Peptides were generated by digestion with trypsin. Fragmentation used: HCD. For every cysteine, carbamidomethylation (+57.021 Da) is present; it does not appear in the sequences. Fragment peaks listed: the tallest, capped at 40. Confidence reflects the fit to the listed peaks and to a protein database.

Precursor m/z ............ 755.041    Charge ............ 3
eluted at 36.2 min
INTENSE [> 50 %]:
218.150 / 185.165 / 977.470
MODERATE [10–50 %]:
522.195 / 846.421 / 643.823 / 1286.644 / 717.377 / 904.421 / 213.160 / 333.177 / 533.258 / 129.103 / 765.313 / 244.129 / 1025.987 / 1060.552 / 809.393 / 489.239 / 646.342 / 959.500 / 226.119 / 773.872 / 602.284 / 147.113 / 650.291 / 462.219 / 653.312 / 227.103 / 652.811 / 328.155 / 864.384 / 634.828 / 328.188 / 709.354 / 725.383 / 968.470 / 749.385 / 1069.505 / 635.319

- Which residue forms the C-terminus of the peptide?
  Lysine, i.e. K.

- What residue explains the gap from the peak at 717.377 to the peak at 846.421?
  Here the gap is 129.044, a match for glutamate (E) with its residue mass of 129.043.

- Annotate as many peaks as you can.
  129.10 y1-18, 147.11 y1, 185.17 a2, 213.16 b2, 218.15 y2, 227.10 int. PE, 244.13 int. DK, 328.19 b3, 333.18 y3, 462.22 y4, 489.24 b9(2+), 522.20 int. PGDHD, 533.26 y5, 602.28 b11(2+), 634.83 y12-18(2+), 635.32 y12-17(2+), 643.82 y12(2+), 646.34 y6, 652.81 b12(2+), 653.31 b12(2+) 13C, 709.35 b13(2+), 717.38 y7, 725.38 b7, 773.87 b14(2+), 809.39 b15(2+), 846.42 y8, 904.42 y17(2+), 959.50 y9, 968.47 y18(2+), 977.47 b9, 1025.99 y19(2+), 1060.55 y10, 1286.64 y12

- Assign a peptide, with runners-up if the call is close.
  IVDKPGDHDPETLEAIAEN(+0.98)AK
Posterior probability: 0.99

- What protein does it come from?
  CCA tRNA nucleotidyltransferase 1, mitochondrial (TRNT1, Q96Q11), residues 208 to 228.

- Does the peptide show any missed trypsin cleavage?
  No.

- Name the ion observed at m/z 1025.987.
  The ion observed at m/z 1025.987 is y19(2+). It represents the last 19 residues (DKPGDHDPETLEAIAENAK), charge 2+.

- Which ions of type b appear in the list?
  b2, b3, b7, b9, b11, b12, b13, b14 and b15.